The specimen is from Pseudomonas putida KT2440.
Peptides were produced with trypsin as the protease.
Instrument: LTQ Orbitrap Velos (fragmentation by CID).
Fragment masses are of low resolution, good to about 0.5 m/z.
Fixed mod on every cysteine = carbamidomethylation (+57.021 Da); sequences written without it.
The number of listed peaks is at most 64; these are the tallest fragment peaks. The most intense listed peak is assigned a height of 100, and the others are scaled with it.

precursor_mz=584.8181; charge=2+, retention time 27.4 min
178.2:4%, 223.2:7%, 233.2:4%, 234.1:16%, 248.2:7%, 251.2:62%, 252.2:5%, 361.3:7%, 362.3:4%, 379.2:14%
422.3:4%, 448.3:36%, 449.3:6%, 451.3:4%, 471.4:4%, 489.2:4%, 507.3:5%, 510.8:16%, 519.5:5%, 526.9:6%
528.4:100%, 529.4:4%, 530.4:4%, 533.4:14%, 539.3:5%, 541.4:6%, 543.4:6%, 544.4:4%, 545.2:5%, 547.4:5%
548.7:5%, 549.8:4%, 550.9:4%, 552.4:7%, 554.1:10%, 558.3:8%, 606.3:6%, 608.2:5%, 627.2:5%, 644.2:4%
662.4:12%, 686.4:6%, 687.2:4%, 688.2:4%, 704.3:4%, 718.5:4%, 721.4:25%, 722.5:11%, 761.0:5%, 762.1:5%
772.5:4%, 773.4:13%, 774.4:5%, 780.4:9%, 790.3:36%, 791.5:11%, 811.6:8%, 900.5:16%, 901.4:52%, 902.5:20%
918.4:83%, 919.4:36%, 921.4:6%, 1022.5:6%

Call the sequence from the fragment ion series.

In neutral form, the 2+ precursor at m/z 584.8181 has a mass of 1167.622 Da.

y series, read from the C-terminus, beginning at water plus a proton (19.018):
y2 248.2: +229.2 = perhaps D + N, or K/Q + T (order unknown)
y4 448.3: +200.1 = perhaps A + E, or L/I + S, or T + V (order unknown)
y6 662.4: +214.1 = perhaps D + V, or L/I + T (order unknown)
y7 790.3: +127.9 = K/Q
y8 918.4: +128.1 = K/Q
Spacing between the final y ion and MH+: 250.2 = perhaps H + L/I, or S + Y (order unknown)

The b ions, taken from the N-terminus, build up from a proton (1.007):
b2 251.2: +250.2 = perhaps H + L/I, or S + Y (order unknown)
b3 379.2: +128.0 = K/Q
b4 507.3: +128.1 = K/Q
b5 606.3: +99.0 = V
b6 721.4: +115.1 = D
b8 921.4: +200.0 = perhaps A + E, or L/I + S, or T + V (order unknown)
b9 1022.5: +101.1 = T
Remainder from the last b ion to MH+ minus water: 128.1 = K/Q

These singly charged ions give only part of the sequence: [250.2 Da](K/Q)(K/Q)VD[200.0 Da]T(K/Q).

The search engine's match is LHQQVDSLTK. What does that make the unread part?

250.2 Da is LH, whose residues add up to 250.143.
200.0 Da is SL, whose residues add up to 200.116.
Its calculated mass is 1167.625 Da, and the precursor gives 1167.622.

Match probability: 99%
Matched peaks: y9++ (528.4), y8 (918.4), b2 (251.2), y4 (448.3), y7 (790.3), y8 isotope (919.4), b6 (721.4), b2-NH3 (234.1), y8-H2O (900.5), b3 (379.2), y7-NH3 (773.4), y6 (662.4), y7 isotope (791.5), b6 isotope (722.5), a7 (780.4), a2 (223.2), y2 (248.2), b5 (606.3), b9 (1022.5), y4 isotope (449.3), b8 (921.4), y5-H2O (545.2), b4 (507.3), y7-NH3 isotope (774.4), b6-NH3 (704.3), b2-H2O (233.2), b4-H2O (489.2), y7-H2O (772.5)